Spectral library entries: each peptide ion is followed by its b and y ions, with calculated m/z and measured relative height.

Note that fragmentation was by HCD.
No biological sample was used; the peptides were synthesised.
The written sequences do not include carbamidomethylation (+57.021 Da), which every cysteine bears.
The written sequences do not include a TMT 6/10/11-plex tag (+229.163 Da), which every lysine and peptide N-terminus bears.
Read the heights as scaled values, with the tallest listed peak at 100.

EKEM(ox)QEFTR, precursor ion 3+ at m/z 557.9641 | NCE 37
175.119 : 100 y1+
276.167 : 10 y2+
358.739 : 17 b2++
359.213 : 21 b1+
423.260 : 60 b3++
496.778 : 17 b4++
552.278 : 36 y4+
560.807 : 17 b5++
625.329 : 81 b6++
657.340 : 7 y8++
680.336 : 24 y5+
698.863 : 24 b7++
749.387 : 17 b8++

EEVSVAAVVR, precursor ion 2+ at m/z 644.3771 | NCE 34
175.119 : 98 y1+
274.187 : 10 y2+
359.213 : 36 b1+
373.256 : 3 y3+
444.293 : 7 y4+
488.255 : 45 b2+
515.330 : 10 y5+
587.324 : 27 b3+
614.398 : 10 y6+
674.356 : 26 b4+
701.430 : 36 y7+
773.424 : 34 b5+
800.499 : 39 y8+
844.461 : 48 b6+
915.498 : 100 b7+
929.541 : 48 y9+
1014.567 : 55 b8+
1113.635 : 26 b9+

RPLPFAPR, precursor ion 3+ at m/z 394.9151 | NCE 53
172.108 : 2 y3++
175.119 : 100 y1+
193.639 : 19 b1++
242.166 : 11 b2++
272.172 : 38 y2+
294.169 : 1 y5++
298.708 : 22 b3++
343.209 : 20 y3+
347.234 : 19 b4++
386.271 : 10 b1+
420.768 : 2 b5++
483.324 : 4 b2+
490.277 : 26 y4+
587.330 : 16 y5+
596.408 : 2 b3+
693.461 : 2 b4+
797.467 : 1 y7+

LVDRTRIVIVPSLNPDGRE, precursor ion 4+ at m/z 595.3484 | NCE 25
287.135 : 29 y5++
344.156 : 12 y6++
361.183 : 17 y3+
465.640 : 19 b10+++
476.210 : 5 y4+
492.741 : 14 y9++
497.991 : 7 b11+++
527.001 : 19 b12+++
557.350 : 2 b3+
564.696 : 33 b13+++
573.263 : 64 y5+
602.710 : 100 b14+++
608.015 : 5 y16+++
648.422 : 5 b9++
673.404 : 17 b16+++
687.306 : 19 y6+
697.956 : 19 b10++
789.998 : 17 b12++
846.540 : 17 b13++
903.562 : 14 b14++
984.474 : 5 y9+

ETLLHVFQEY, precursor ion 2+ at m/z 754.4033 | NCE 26
182.081 : 4 y1+
311.124 : 3 y2+
412.247 : 36 b5++
439.182 : 9 y3+
460.260 : 1 b2+
461.782 : 35 b6++
535.316 : 26 b7++
573.345 : 6 b3+
586.251 : 12 y4+
599.345 : 67 b8++
663.866 : 100 b9++
685.319 : 3 y5+
686.429 : 28 b4+
822.378 : 8 y6+
823.488 : 33 b5+
922.556 : 44 b6+
935.462 : 1 y7+
1069.624 : 20 b7+
1149.594 : 1 y9+
1197.683 : 1 b8+

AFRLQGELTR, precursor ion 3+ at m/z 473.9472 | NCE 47
175.119 : 100 y1+
276.167 : 18 y2+
301.207 : 74 b1+
302.692 : 13 b3++
359.234 : 2 b4++
389.251 : 31 y3+
423.263 : 5 b5++
448.276 : 34 b2+
451.774 : 11 b6++
516.295 : 22 b7++
518.293 : 6 y4+
575.315 : 35 y5+
703.373 : 22 y6+
717.461 : 5 b4+
816.457 : 15 y7+
1031.583 : 3 b7+